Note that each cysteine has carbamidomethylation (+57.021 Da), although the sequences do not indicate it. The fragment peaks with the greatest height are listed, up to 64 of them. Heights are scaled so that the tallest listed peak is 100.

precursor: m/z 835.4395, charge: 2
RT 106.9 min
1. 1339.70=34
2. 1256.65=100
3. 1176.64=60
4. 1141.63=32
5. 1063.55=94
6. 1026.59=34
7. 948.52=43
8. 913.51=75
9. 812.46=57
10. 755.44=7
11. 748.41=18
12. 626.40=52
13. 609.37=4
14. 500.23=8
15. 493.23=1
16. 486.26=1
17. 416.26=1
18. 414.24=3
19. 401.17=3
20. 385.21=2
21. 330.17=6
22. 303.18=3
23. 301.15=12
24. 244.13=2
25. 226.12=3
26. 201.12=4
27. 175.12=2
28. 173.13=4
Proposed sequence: (+43.01)-TVGIDDLTGEPLIQR, strong
Modifications: carbamylation on the N-terminus | Formula: C71H120N20O26 | Mass error: -2.3 ppm | Matched intensity: 60% | Bonds covered: 12 of 14 | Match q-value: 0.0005 | Source protein: GTP:AMP phosphotransferase AK3, mitochondrial (AK3, Q9UIJ7) | Taxon: Homo sapiens | Residues the ladder does not order: T1-V2, P11-L12
Interpreted peaks:
175.12  y1
226.12  b2-H2O
244.13  b2
301.15  b3
303.18  y2
330.17  int. DLT
385.21  int. VGID
401.17  int. GIDD
414.24  b4
416.26  y3
609.37  y5-NH3
626.40  y5
755.44  y6
812.46  y7
913.51  y8
1026.59  y9
1141.63  y10
1256.65  y11

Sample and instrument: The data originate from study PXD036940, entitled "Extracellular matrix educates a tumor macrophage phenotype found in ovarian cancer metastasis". Biological source: Homo sapiens. Sample conditions: clinical group: ovarian cancer metastasis; extract: ECM enrichment, urea solubilization, trypsin digest. Peptides were generated by digestion with trypsin. Instrument | Q Exactive.